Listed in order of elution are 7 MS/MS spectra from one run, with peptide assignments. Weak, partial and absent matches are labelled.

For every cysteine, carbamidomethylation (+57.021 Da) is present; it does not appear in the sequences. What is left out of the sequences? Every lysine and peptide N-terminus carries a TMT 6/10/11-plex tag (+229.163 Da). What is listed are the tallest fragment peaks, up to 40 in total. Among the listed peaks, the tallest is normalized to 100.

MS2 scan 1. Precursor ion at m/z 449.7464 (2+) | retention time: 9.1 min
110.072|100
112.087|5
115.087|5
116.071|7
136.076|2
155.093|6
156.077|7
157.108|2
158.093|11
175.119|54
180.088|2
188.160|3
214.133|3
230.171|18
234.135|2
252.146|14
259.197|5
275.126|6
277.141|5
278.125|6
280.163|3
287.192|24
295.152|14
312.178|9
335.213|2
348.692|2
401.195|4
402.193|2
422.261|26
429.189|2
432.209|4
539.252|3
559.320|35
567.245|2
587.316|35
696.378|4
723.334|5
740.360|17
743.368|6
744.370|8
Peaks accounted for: nothing assigned
Assignment: no peptide assigned

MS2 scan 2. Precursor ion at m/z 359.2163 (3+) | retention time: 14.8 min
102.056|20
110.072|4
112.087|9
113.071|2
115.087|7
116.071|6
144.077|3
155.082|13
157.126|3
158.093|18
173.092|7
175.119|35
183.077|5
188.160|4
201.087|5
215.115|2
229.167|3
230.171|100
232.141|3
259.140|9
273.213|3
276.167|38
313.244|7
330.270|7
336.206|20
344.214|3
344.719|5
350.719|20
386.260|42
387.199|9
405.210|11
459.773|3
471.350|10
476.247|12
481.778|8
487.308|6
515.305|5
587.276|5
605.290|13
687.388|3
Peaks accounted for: nothing assigned
Assignment: unassigned

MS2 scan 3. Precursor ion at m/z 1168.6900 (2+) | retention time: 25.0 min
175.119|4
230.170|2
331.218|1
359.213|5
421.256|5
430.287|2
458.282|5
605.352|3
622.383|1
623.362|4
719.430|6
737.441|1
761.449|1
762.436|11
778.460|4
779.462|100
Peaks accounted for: nothing assigned
Assignment: no reliable match

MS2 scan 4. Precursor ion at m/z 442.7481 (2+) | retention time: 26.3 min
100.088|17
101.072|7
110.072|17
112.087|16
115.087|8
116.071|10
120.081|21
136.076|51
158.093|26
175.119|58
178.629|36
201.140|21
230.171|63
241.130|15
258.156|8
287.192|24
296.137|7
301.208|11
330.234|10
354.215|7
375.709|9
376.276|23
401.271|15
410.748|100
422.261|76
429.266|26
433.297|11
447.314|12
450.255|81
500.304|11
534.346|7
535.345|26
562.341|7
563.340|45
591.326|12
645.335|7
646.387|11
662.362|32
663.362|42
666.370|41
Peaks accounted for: nothing assigned
Assignment: unassigned

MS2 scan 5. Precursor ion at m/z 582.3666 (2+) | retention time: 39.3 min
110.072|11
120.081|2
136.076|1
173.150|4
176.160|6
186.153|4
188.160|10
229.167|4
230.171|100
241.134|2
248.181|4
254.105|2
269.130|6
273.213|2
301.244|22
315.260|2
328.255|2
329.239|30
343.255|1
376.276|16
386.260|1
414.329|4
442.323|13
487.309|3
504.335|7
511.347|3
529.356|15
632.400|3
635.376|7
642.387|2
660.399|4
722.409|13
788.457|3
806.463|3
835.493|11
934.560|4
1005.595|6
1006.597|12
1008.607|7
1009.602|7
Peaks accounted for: nothing assigned
Assignment: unknown

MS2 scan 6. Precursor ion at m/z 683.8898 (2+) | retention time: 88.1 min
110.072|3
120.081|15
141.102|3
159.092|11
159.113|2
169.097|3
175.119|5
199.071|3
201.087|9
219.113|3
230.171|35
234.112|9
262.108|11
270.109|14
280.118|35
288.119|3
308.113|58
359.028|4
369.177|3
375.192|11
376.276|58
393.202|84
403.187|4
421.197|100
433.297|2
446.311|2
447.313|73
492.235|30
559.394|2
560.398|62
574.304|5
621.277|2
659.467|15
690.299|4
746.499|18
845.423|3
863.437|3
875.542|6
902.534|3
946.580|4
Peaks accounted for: nothing assigned
Assignment: no confident match

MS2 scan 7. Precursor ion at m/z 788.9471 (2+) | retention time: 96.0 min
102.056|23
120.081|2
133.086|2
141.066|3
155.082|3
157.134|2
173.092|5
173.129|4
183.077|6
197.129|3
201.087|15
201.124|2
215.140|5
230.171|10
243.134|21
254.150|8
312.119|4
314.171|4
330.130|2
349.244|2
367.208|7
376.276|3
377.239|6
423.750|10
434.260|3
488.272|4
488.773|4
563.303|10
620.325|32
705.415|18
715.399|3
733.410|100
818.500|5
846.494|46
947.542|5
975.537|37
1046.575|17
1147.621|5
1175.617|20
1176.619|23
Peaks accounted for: nothing assigned
Assignment: none found

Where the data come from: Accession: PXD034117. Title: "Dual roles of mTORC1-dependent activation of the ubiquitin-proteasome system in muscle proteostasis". Sample source (organism): Mus musculus. Sample conditions: material: skeletal muscle. The proteins had been digested by trypsin. The experiment used Q Exactive HF as its mass spectrometer.